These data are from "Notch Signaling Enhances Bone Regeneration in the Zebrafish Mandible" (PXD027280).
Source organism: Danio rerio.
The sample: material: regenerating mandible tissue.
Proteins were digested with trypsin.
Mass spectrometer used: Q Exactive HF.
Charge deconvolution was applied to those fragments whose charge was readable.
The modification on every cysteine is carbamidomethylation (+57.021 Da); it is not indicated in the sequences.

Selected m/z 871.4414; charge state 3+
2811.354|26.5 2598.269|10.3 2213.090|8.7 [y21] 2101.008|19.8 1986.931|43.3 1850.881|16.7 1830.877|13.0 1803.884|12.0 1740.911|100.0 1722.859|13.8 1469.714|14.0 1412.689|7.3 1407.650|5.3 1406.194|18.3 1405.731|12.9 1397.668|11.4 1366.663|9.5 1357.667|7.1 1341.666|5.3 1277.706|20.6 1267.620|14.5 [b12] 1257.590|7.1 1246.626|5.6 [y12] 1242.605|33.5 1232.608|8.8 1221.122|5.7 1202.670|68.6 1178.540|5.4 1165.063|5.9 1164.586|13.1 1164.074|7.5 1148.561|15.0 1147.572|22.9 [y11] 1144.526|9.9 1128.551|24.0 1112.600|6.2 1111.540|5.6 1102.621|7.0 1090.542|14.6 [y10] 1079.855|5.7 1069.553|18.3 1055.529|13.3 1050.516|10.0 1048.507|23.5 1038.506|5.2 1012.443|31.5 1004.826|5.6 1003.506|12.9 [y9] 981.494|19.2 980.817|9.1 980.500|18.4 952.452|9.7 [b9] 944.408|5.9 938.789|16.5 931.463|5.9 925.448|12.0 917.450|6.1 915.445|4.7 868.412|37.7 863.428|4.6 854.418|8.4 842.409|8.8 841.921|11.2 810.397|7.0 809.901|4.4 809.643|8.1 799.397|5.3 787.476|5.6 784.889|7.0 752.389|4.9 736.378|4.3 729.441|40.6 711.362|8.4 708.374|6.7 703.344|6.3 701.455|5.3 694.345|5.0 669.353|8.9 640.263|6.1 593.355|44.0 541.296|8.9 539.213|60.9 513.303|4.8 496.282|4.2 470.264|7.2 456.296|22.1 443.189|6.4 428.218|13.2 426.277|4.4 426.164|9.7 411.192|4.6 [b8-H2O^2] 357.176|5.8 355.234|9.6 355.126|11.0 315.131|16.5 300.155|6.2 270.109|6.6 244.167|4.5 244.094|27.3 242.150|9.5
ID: INTAMNGHLPFAVVGSTEEVNIGNK
Match probability: 0.90
Modifications: none
Formula: C113H182N32O37S
Monoisotopic mass: 2611.3064 Da
Intensity explained: 7%
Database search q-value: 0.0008
Organism: Danio rerio
Order taken from the database: I1-A4, M5-L9, P10-A12, T17-K25